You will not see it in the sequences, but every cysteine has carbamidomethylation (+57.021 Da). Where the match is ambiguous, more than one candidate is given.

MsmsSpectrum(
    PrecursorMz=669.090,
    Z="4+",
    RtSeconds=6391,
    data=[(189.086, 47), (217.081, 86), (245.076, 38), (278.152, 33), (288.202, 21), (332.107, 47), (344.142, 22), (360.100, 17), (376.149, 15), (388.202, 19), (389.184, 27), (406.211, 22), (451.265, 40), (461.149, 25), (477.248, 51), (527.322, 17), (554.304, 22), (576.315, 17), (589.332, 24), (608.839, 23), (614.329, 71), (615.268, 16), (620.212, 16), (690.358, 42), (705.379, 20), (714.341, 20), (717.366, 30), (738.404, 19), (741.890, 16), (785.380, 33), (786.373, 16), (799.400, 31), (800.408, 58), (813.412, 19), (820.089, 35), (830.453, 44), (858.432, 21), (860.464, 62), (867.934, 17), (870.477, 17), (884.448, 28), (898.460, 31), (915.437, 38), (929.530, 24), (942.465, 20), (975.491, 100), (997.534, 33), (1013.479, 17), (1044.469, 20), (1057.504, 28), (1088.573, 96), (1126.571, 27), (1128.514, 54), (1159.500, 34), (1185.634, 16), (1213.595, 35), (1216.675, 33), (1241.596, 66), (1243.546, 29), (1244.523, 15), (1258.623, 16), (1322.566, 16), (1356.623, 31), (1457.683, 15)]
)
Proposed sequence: TDDEVVAREEEAIKLDGLNVAQMK (confidence 99%)
Chemical formula: C112H189N31O42S
Calculated monoisotopic mass: 2672.3327 Da
Share of listed intensity explained: 42%
Protein: HSP90B (MEDL_30204, A0A8S3S5L7)
Position in protein: 46-69
Measured neutral mass: 2672.331 Da
What each peak is: y(2) (278.152), y(3) (406.211), y(4) (477.248), y(5) (576.315), y(6) (690.358), y(8) (860.464), y(9) (975.491), y(10) (1088.573), y(11) (1216.675), y(11)++ (608.839), y(19)+++ (705.379), y(20)+++ (738.404), b(2) (217.081), b(3) (332.107), b(4) (461.149), b(13) (1457.683), b(22)+++ (799.400), y(3)-H2O (388.202), y(3)-NH3 (389.184), a(2) (189.086), internal DEV (344.142), internal DDE (360.100)

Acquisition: Biological source: Mytilus edulis. Recorded for this sample: material: digestive gland mitochondria; extract: phosphoprotein enrichment; treatment: normoxic control. Protease: trypsin. The mass spectrometer used for acquisition was Q Exactive.